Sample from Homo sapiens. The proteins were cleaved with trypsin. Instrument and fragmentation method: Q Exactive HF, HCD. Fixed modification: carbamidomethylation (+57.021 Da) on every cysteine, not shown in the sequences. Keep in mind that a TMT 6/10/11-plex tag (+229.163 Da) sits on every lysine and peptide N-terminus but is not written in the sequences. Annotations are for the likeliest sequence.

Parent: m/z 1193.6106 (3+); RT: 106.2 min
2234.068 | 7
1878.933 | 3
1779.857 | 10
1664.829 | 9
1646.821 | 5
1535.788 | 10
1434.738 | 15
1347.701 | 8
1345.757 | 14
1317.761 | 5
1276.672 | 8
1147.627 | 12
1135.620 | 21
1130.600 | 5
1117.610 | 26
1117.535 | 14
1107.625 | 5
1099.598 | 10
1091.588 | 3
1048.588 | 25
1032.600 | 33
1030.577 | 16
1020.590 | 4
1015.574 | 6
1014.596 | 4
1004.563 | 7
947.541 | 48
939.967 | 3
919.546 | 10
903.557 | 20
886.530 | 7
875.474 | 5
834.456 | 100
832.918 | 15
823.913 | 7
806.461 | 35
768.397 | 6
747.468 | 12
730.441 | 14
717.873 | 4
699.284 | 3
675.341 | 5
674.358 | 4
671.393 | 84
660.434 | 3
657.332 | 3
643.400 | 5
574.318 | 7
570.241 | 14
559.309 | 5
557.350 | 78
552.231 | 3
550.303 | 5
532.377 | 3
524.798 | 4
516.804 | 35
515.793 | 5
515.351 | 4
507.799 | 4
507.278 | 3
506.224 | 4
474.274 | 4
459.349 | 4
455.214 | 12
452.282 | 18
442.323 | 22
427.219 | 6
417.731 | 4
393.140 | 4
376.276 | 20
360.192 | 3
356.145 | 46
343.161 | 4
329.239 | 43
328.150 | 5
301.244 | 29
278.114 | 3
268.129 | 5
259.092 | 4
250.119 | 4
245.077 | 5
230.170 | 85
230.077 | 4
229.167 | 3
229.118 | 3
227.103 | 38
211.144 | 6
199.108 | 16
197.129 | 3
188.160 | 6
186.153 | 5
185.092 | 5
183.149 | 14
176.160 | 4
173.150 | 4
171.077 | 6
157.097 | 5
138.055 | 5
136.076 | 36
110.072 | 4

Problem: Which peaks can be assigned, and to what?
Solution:
y1 +K: 376.276
y2 +R: 532.377
y3 +Q: 660.434
y4 +S: 747.468
y6 +GV: 903.557
y6 2+: 452.282
y7 +E: 1032.600
y7 2+: 516.804
y8 +D: 1147.627
y8 2+: 574.318
y9 +E: 1276.672
y10 +A: 1347.701
y10 2+: 674.358
y11 +S: 1434.738
y11 2+: 717.873
y12 +T: 1535.788
y12 2+: 768.397
y13 +E: 1664.829
y13 2+: 832.918
y14 +D: 1779.857
y15 +V: 1878.933
y15 2+: 939.967
y18 +PEE: 2234.068
y18 2+: 1117.535
b1 +V: 329.239
b2 +L: 442.323
b3 +D: 557.350
b4 +N: 671.393
b5 +Y: 834.456
b6 +L: 947.541
b7 +T: 1048.588
b8 +S: 1135.620
b10 +PL: 1345.757
y2-NH3: 515.351
y4-NH3: 730.441
y6-NH3: 886.530
y7-H2O: 1014.596
y7-NH3: 1015.574
y7-H2O 2+: 507.799
y8-NH3: 1130.600
y13-H2O: 1646.821
y13-H2O 2+: 823.913
b7-H2O: 1030.577
b8-H2O: 1117.610
a1: 301.244
a4: 643.400
a5: 806.461
a6: 919.546
a7: 1020.590
a8: 1107.625
a10: 1317.761
internal GV: 157.097
internal PL-CO: 183.149
internal SP: 185.092
internal PE-CO: 199.108
internal PL: 211.144
internal PE: 227.103
internal LD: 229.118
internal DN: 230.077
internal DE: 245.077
internal NY-CO: 250.119
internal EE: 259.092
internal NY: 278.114
internal LDN: 343.161
internal PEE: 356.145
internal DNY: 393.140
internal PEEV: 455.214
internal LDNY: 506.224
internal PEEVD: 570.241
internal PEEVDE: 699.284
imm(Y): 136.076
tag ion: 230.170

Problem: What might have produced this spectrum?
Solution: VLDNYLTSPLPEEVDETSAEDEGVSQRK [99%]

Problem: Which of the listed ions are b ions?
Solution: b1, b2, b3, b4, b5, b6, b7, b8 and b10.

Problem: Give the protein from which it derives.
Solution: Chloride intracellular channel protein 1 (CLIC1, O00299), residues 139 to 166.

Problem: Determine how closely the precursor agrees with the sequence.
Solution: Against the calculated m/z of 1193.6086, the error is +1.6 ppm.

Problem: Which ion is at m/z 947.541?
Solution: m/z 947.541 = b6; the first 6 residues (VLDNYL), charge 1+.